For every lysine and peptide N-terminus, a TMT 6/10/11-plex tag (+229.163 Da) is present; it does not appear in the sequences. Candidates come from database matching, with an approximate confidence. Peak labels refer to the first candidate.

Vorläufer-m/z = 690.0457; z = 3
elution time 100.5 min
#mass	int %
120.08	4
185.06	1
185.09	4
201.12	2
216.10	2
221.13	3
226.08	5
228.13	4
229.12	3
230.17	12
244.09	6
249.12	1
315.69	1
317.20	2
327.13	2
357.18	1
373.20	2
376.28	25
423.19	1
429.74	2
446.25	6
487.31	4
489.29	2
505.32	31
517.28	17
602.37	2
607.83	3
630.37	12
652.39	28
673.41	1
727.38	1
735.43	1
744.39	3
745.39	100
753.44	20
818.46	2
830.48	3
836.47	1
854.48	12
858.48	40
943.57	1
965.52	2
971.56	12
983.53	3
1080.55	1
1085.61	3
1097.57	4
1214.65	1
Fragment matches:
  120.08 Imm-F
  201.12 int. ID-CO
  216.10 int. NE-CO
  221.13 int. TF-CO
  226.08 int. NE-H2O
  228.13 int. LN
  229.12 int. ID
  230.17 intact tag
  244.09 int. NE
  249.12 int. TF
  317.20 b1
  357.18 int. LNE
  376.28 y1
  446.25 b2
  487.31 y2-H2O
  489.29 a3
  505.32 y2
  517.28 b3
  602.37 a4
  630.37 b4
  652.39 y3
  727.38 b5-H2O
  735.43 y4-H2O
  745.39 b5
  753.44 y4
  830.48 a6
  836.47 y5-H2O
  854.48 y5
  858.48 b6
  943.57 a7
  965.52 y6-H2O
  971.56 b7
  983.53 y6
  1080.55 y7-NH3
  1085.61 b8
  1097.57 y7
  1214.65 b9
Peptide: SEAIDILNETTFEK (99%)
PTMs: only the fixed ones
Error: +0.5 ppm
Explained intensity: 94%
Bonds covered: 13 of 13
From protein: Muscle-specific protein 300 kDa (Msp300, M9MRD1)
Precursor neutral mass: 2067.115 Da
Order not shown by the fragments: none

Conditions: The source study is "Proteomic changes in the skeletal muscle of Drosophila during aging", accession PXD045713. The sample was prepared from Drosophila melanogaster. Sample conditions: run type: fraction series; strain: w1118; material: thorax (skeletal muscle), male; mixed conditions: age 1 week and 8 weeks; fraction: 13. Cleavage enzyme: trypsin. For these measurements the instrument was Orbitrap Fusion and fragmentation was done by HCD.